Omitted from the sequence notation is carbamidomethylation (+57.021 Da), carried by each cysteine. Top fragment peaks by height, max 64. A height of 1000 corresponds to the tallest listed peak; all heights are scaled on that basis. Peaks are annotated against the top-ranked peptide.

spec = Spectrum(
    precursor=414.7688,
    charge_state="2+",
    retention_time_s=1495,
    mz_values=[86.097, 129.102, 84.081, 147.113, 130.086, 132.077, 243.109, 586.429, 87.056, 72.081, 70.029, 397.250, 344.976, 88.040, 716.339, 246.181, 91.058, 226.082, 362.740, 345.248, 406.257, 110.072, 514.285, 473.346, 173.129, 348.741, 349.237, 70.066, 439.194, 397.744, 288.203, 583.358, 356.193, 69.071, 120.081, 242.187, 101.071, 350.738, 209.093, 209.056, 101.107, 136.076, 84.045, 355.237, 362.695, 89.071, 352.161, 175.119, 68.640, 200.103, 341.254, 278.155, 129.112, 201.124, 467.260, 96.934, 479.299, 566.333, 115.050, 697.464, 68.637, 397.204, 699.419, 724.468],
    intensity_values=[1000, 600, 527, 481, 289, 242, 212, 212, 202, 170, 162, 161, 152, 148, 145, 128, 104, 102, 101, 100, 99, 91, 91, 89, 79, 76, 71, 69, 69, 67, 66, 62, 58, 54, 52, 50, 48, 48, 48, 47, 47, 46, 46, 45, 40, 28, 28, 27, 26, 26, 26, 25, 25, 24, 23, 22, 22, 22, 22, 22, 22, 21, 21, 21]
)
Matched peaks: {"147.113": "y1 +K", "246.181": "y2 +V", "345.248": "y3 +V", "473.346": "y4 +K", "586.429": "y5 +L", "243.109": "b2 +NQ", "356.193": "b3 +L", "583.358": "b5 +KV", "129.102": "y1-H2O", "130.086": "y1-NH3", "697.464": "y6-NH3", "349.237": "y6-NH3²⁺", "226.082": "b2-NH3", "467.260": "b4-NH3", "566.333": "b5-NH3", "87.056": "a1", "406.257": "precursor-NH3²⁺", "242.187": "internal-LK", "341.254": "internal-LKV", "72.081": "imm V", "84.045": "imm Q-NH3", "84.081": "imm K-NH3", "86.097": "imm L/I", "101.071": "imm Q", "101.107": "imm K"}
Best candidate: NQLKVVK - 99%
Modified residues: none
Chemical formula: C37H69N11O10
Calculated monoisotopic mass: 827.5229 Da
Mass error: +0.2 ppm
Bond coverage: 5 of 6
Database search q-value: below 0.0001
Observed mass: 827.523 Da
Residues whose order the peaks leave open: N1-Q2

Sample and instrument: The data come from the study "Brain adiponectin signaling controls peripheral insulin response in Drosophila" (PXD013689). Origin (species): Drosophila melanogaster. Sample details: material: whole larvae lysate; extract: anti-Myc immunoprecipitation. The proteins underwent trypsin digestion. What were the spectra measured on? Q Exactive.